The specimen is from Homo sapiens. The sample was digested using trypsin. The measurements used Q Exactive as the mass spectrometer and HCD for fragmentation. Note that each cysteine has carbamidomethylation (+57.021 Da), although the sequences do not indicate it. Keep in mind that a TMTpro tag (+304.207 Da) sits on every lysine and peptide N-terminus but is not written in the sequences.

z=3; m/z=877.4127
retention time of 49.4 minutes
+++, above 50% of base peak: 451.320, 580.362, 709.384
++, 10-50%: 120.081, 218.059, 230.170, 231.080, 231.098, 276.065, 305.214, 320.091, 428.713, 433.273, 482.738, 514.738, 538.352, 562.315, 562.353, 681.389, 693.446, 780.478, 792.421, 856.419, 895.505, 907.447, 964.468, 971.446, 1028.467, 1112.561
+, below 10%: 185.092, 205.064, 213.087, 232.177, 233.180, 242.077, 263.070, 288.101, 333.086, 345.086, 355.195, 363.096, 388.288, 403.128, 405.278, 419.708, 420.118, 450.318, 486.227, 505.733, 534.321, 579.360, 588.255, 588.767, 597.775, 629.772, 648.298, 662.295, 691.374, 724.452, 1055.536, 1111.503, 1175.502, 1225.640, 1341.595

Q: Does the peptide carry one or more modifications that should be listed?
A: Yes, report oxidation on M4 and oxidation on M7.

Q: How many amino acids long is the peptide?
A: It has 17 residues.

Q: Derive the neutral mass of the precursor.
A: A neutral mass of 2629.216 Da follows from (m/z − 1.00728) × 3.

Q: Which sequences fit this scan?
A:
- QEFM(+15.99)DGM(+15.99)TELGCDSIEK 99%

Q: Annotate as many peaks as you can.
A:
ion	m/z
immonium F	120.081
internal GM(+15.99)	205.064
internal TE-18	213.087
internal GC	218.059
internal TE	231.098
internal M(+15.99)D	263.070
internal CD	276.065
cleaved tag	305.214
internal M(+15.99)DG	320.091
internal GCD	333.086
internal CDS-18	345.086
internal CDS	363.096
a1	405.278
internal GCDS	420.118
b1	433.273
y1	451.320
a2	534.321
b2	562.315
y2-18	562.353
y2	580.362
a3	681.389
b3-18	691.374
y3	693.446
b3	709.384
y4	780.478
b4-64	792.421
b4	856.419
y5	895.505
b5-64	907.447
b6-64	964.468
b5	971.446
b6	1028.467
y6	1055.536
b7-64	1111.503
y7	1112.561
b7	1175.502
y8	1225.640
b9-64	1341.595